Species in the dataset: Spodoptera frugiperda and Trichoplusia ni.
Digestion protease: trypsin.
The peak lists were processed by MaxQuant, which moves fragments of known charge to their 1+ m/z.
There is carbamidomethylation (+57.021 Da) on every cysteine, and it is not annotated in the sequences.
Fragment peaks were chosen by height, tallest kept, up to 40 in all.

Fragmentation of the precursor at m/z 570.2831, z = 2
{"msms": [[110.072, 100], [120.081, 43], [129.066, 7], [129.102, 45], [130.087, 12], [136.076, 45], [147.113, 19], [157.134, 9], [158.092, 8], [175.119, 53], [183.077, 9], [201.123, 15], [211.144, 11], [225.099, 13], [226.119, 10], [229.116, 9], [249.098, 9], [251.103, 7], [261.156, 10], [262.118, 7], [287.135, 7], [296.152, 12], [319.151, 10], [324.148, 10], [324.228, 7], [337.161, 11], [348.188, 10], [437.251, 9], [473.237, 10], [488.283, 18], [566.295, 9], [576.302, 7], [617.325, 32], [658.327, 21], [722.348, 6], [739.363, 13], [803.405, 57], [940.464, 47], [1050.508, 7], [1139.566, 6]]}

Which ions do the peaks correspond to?
175.12 = y1 | 488.28 = y4 | 617.33 = y5 | 803.41 = y6 | 940.46 = y7 | 337.16 = b3 | 158.09 = y1-17 | 287.14 = y2-17 | 1050.51 = y8-18 | 183.08 = b2-17 | 319.15 = b3-18 | 1139.57 = precursor | 296.15 = int. HW-28 | 324.15 = int. HW | 110.07 = imm. H

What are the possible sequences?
{"AQHWEALER": "confident"}

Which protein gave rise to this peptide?
DnaJ homolog subfamily C member 13 isoform X1 (LOC118265857, A0A9R0DP39, Spodoptera frugiperda), residues 695 to 703 (shared; other genes: 2).

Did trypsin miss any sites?
There are none.